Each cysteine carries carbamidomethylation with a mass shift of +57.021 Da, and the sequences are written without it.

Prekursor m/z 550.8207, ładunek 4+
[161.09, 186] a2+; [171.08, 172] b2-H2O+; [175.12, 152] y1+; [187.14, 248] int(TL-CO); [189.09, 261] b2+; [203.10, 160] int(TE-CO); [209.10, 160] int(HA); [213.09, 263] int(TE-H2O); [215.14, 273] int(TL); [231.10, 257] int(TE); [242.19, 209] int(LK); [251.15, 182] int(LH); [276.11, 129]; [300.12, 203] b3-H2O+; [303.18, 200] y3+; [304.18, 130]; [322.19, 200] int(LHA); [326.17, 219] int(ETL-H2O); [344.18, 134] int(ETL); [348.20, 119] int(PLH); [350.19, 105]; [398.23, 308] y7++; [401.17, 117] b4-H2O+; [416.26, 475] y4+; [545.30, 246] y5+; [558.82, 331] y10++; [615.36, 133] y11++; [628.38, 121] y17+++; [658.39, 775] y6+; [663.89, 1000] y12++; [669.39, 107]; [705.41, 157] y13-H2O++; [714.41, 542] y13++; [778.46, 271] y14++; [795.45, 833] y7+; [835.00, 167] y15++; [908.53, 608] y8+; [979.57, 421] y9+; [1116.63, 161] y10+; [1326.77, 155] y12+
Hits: {"STETLLKTPLHALHIELGAR": "strong, 90%"}
Elemental formula: C98H166N28O29 | Explained intensity: 96% | Bond coverage: 16 of 19 | Precursor neutral mass: 2199.254 Da

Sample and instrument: Proteolysis: trypsin. The instrument was Q Exactive HF, and the fragmentation method was HCD.